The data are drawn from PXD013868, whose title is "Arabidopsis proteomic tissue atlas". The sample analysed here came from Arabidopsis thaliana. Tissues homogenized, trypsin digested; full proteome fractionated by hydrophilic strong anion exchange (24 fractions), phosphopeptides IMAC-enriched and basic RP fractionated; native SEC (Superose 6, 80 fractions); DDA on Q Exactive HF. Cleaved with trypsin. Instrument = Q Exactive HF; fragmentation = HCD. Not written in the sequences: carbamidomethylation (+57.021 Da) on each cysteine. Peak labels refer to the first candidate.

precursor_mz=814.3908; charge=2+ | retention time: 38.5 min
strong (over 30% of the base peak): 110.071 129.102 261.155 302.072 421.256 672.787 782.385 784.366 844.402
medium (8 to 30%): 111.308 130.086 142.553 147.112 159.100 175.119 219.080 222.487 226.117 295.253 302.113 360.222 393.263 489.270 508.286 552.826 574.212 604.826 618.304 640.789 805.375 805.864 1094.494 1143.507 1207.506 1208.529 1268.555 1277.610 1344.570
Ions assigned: imm(H) = 110.071, y1-H2O = 129.102, y1-NH3 = 130.086, y1 = 147.112, y2 = 261.155, y3 = 360.222, b4 = 421.256, y4 = 489.270, b5 = 508.286, y5 = 618.304, y11-CH4SO^2+ = 640.789, y11^2+ = 672.787, prec-CH4SO^2+ = 782.385, b7 = 784.366, prec-H2O^2+ = 805.375, prec-NH3^2+ = 805.864, y7 = 844.402, y10-CH4SO = 1143.507, y10 = 1207.506, b11 = 1268.555, y11 = 1344.570
Rank 1: GIIHSEM[Oxidation]PEEEVNK, 90%
Formula: C68H110N18O26S | Intensity explained: 73% | Bonds covered: 9 of 13 | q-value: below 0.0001 | Observed mass: 1626.767 Da | Residues the ladder does not order: G1-I3, E6-M7, P8-E9